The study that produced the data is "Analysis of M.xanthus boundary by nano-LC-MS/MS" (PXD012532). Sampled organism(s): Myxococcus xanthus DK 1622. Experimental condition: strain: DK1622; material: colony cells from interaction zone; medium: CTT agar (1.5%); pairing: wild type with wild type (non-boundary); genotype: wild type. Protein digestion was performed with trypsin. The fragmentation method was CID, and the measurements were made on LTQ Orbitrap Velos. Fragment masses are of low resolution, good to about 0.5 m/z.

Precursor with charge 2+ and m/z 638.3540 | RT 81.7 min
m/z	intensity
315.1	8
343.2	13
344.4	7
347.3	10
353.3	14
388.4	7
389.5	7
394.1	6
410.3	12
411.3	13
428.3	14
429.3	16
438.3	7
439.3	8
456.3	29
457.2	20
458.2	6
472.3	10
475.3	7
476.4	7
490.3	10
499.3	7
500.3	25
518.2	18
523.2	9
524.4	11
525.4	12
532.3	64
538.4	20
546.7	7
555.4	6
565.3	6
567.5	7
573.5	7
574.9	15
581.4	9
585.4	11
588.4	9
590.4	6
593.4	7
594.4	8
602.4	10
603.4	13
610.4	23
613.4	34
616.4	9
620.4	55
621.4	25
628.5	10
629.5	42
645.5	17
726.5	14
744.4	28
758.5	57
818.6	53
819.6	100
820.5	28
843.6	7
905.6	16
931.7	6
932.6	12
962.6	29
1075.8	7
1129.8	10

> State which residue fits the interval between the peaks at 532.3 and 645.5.
Peak-to-peak difference 113.2; matches leucine or isoleucine (L/I), residue mass 113.1.

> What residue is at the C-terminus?
Residue: lysine (K).

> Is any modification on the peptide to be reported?
No.

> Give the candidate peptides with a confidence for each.
EALGFILGQAEK
Probability correct: 0.99

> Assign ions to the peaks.
a4: 343.2
y3: 347.3
b4-H2O: 353.3
y4: 475.3
a5: 490.3
b5-H2O: 500.3
b5: 518.2
y5: 532.3
y10++: 538.4
b6-H2O: 613.4
y6-NH3: 628.5
parent-H2O++: 629.5
y6: 645.5
b7-H2O: 726.5
b7: 744.4
y7: 758.5
y8: 905.6
y9: 962.6
y10: 1075.8
b11: 1129.8

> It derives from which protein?
Uncharacterized protein (MXAN_3802, Q1D5T9), residues 68 to 79.